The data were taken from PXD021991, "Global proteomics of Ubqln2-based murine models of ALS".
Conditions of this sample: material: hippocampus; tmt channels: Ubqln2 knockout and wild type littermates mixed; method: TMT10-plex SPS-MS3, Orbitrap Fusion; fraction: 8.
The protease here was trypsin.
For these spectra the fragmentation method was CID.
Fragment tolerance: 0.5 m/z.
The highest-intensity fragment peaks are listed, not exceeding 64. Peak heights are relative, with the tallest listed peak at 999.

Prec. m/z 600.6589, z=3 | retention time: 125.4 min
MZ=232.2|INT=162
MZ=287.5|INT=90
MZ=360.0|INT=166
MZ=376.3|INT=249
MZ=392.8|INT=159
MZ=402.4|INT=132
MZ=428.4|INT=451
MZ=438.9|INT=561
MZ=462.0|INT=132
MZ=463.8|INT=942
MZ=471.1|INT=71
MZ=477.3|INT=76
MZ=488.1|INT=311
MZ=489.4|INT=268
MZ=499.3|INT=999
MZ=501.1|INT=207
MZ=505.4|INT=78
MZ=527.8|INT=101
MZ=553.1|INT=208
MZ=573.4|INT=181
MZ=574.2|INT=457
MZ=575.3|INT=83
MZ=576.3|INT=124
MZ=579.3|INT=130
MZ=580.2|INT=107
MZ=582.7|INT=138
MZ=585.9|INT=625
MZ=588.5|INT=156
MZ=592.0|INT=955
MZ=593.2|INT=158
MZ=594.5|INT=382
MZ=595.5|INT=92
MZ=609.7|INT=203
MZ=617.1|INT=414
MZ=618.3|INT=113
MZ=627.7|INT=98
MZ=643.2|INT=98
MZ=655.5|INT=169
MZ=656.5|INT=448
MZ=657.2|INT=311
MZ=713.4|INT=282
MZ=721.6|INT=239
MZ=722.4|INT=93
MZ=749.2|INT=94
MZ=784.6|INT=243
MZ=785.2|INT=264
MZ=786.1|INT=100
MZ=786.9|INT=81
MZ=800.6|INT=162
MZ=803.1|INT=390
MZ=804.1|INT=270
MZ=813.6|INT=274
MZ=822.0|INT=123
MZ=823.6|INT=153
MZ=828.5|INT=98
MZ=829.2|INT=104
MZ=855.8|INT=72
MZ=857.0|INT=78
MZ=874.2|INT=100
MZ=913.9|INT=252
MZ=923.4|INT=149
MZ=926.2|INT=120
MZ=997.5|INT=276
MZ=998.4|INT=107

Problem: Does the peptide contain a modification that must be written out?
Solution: Modified: yes (a TMT 6/10/11-plex tag on the N-terminus).

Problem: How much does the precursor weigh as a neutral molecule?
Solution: First m/z − 1.00728, then × 3: 1798.955 Da.

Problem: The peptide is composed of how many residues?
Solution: Residue count: 15.

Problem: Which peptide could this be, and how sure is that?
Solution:
1. [TMT6plex]-ELGLAAAAAWEQQGR [very high, 99%]

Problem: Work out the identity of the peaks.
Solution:
232.2  y2
360.0  y3
428.4  b7^2
463.8  b8^2
471.1  y4-NH3
488.1  y4
499.3  b9^2
592.0  b10^2
594.5  p-H2O^3
617.1  y5
618.3  y5 iso1
656.5  b11^2
713.4  b5
721.6  y14^2
785.2  b13^2 or y6-H2O
803.1  y6
813.6  b14^2
874.2  y7
997.5  b9
998.4  b9 iso1

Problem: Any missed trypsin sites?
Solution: No site was missed.

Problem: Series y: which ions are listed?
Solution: y2, y3, y4, y5, y6, y7 and y14.

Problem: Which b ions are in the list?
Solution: b5, b7, b8, b9, b10, b11 and b14.